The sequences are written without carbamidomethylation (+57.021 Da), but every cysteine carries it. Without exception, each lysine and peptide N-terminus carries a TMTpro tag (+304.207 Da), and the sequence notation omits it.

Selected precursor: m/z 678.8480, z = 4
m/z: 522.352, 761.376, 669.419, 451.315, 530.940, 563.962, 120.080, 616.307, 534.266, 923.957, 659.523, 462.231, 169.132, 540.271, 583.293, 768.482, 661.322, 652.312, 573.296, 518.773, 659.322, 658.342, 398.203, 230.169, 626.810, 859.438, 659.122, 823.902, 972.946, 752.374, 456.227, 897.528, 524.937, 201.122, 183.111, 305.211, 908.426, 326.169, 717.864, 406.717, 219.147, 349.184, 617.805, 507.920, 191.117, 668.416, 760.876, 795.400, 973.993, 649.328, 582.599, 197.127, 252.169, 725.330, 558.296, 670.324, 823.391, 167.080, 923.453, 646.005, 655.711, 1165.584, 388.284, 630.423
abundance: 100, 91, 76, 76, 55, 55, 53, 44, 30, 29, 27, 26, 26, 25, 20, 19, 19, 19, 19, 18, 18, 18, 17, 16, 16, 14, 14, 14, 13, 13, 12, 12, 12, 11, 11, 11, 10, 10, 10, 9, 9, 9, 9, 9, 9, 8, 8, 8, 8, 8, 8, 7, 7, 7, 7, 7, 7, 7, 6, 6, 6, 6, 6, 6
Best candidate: THDHQLESSLS(+79.97)PVEVFAK (outside chance, 35%) or THDHQLES(+79.97)SLSPVEVFAK (outside chance, 30%) or THDHQLESS(+79.97)LSPVEVFAK (outside chance, 30%)
Localization is not certain.
Source protein: Kinetochore-associated protein DSN1 homolog (DSN1, Q9H410)
Residues: 20-37
Taxon: Homo sapiens
Measured neutral mass: 2711.363 Da
Explained peaks for the leading candidate: 120.080 is imm. F, 169.132 is int PV-28, 183.111 is int SL-18, 197.127 is int PV, 201.122 is int SL, 305.211 is intact tag, 326.169 is int PVE, 398.203 is b4^2+, 451.315 is y1, 462.231 is b5^2+, 518.773 is b6^2+, 522.352 is y2, 583.293 is b7^2+, 617.805 is b8-18^2+, 626.810 is b8^2+, 658.342 is b3, 661.322 is b9-18^2+, 669.419 is y3, 670.324 is b9^2+, 717.864 is b10-18^2+, 761.376 is b11-98^2+, 768.482 is y4, 795.400 is b4, 859.438 is b13-98^2+, 897.528 is y5, 908.426 is b13^2+, 923.453 is b5, 923.957 is b14-98^2+, 972.946 is b14^2+, 1165.584 is b7

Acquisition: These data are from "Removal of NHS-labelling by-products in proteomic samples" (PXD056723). Organisms in this study: Homo sapiens and Bos taurus. Sample conditions: strain: Expi293; material: cell line tryptic peptides; treatment: pooled quench conditions; extract: phosphopeptide enriched (Zr IMAC); pooled channels: Tris, hydroxylamine, methylamine quench. Proteins were proteolysed with trypsin. The measurements used Orbitrap Ascend as the mass spectrometer and HCD for fragmentation.